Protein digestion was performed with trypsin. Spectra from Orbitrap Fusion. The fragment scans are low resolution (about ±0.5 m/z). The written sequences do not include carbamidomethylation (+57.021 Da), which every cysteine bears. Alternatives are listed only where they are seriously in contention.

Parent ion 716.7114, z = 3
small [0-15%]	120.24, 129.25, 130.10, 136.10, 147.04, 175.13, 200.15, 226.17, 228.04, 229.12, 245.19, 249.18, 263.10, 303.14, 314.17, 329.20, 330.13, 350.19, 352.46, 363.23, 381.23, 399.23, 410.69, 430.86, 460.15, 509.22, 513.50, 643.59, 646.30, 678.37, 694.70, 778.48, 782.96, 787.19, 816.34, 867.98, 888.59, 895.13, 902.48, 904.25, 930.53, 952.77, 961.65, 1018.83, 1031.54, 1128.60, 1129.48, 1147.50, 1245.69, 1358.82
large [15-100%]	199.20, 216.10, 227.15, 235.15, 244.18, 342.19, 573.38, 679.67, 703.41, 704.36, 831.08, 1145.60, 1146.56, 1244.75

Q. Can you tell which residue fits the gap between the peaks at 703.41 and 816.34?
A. Taking the difference yields 112.93, in agreement with leucine or isoleucine (L/I), residue mass 113.08.

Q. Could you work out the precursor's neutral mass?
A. 2147.112 Da, obtained as 3 × (m/z − 1.00728).

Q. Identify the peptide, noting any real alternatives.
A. LLDFSSQLVNTNIGHQHPK [near certain]

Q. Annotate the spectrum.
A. 147.04 y1+ | 244.18 y2+ | 381.23 y3+ | 509.22 y4+ | 646.30 y5+ | 703.41 y6+ | 816.34 y7+ | 930.53 y8+ | 1031.54 y9+ | 1145.60 y10+ | 573.38 y10++ | 1244.75 y11+ | 679.67 y12++ | 787.19 y14++ | 904.25 y16++ | 961.65 y17++ | 227.15 b2+ | 342.19 b3+ | 226.17 y2-H2O+ | 363.23 y3-H2O+ | 1128.60 y10-NH3+ | 895.13 y16-H2O++ | 199.20 a2+ | 314.17 a3+ | 120.24 imm. F | 1129.48 y10-NH3+ iso1 | 1245.69 y11+ iso1

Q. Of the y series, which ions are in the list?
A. y1, y2, y3, y4, y5, y6, y7, y8, y9, y10, y11, y12, y14, y16 and y17.

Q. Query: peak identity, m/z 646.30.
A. It is y5+ at m/z 646.30: the last 5 residues (HQHPK), charge 1+.

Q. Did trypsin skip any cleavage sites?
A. It has none.

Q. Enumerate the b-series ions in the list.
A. b2 and b3.